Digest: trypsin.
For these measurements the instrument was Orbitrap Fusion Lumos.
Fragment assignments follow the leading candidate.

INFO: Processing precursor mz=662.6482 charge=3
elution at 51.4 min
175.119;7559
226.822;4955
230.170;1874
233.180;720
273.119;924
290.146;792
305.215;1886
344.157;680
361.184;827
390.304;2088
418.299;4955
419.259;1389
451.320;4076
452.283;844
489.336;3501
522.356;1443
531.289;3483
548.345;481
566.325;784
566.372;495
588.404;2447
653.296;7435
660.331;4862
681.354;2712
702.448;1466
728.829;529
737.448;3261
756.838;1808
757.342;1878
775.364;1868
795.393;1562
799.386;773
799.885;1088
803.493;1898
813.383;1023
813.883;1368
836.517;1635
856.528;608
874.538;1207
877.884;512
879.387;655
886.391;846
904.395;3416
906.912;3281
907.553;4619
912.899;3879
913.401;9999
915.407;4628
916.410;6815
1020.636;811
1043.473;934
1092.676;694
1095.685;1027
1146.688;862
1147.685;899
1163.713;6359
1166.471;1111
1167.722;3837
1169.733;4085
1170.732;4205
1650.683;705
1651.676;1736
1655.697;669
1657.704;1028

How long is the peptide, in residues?
Residues: 14.

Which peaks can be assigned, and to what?
175.119  y1
273.119  y2-NH3
290.146  y2
305.215  intact tag
344.157  y3-NH3
361.184  y3
419.259  b1
531.289  y5
566.325  b2
653.296  y11^2+
660.331  y6
681.354  b3
756.838  b10^2+
757.342  y7-H2O
775.364  y7
795.393  b4
813.383  b11^2+
813.883  b11^2+ 13C
886.391  y8-H2O
904.395  y8
1043.473  y9-NH3

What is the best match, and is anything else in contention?
(tmtpro)-NFDNMREDEGLADR, confident
Likely interfering peptide: (tmtpro)-IAVNTAK(tmtpro), 2+, precursor 662.92. Ions: y1 451.320, b2 489.336, y2 522.356, b3 588.404, b4 702.448, y4 737.448, b5 803.493, y5 836.517, b6 874.538, y6 907.553